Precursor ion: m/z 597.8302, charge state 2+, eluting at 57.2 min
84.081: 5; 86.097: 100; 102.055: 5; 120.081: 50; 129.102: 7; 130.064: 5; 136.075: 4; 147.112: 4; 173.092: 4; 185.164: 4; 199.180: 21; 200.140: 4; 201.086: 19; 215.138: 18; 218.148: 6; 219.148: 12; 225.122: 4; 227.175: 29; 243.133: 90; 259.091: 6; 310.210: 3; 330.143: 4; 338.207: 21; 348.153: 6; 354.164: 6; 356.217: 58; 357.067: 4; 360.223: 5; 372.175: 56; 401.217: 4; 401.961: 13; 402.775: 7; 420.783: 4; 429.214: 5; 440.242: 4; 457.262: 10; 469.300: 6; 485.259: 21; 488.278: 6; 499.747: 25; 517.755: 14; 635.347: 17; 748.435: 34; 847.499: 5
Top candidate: EAFVLFQAAAK (confidence 99%)
Elemental formula: C57H87N13O15
Share of listed intensity explained: 39%
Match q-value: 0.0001
From protein: Chitin synthase regulator SKT5 (SKT5, P34226)
Location: 293-303
Measured neutral mass: 1193.646 Da
Fragment assignments: 147.112 (y1) | 218.148 (y2) | 360.223 (y4) | 488.278 (y5) | 635.347 (y6) | 748.435 (y7) | 847.499 (y8) | 201.086 (b2) | 348.153 (b3) | 129.102 (y1-H2O) | 200.140 (y2-H2O) | 330.143 (b3-H2O) | 429.214 (b4-H2O) | 102.055 (a1) | 173.092 (a2) | 84.081 (Imm-K-NH3) | 86.097 (Imm-L/I) | 120.081 (Imm-F)

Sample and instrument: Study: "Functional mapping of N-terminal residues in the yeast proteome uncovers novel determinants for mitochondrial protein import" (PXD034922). Organism: Saccharomyces cerevisiae. IgG affinity purification of protein A-tagged NAT subunits with ribosomes; overnight trypsin digestion; nanoLC C18 50 cm column, 98 min gradient; Q Exactive Plus, positive mode, Top20 data-dependent HCD. Sample details: strain: BY4741; material: cells; genotype: NAT3-protein A tagged; treatment: bait Nat3p (NatB); extract: IgG affinity purification of translating ribosomes (sel-TRAP). Digestion was done with trypsin. Ions fragmented via HCD.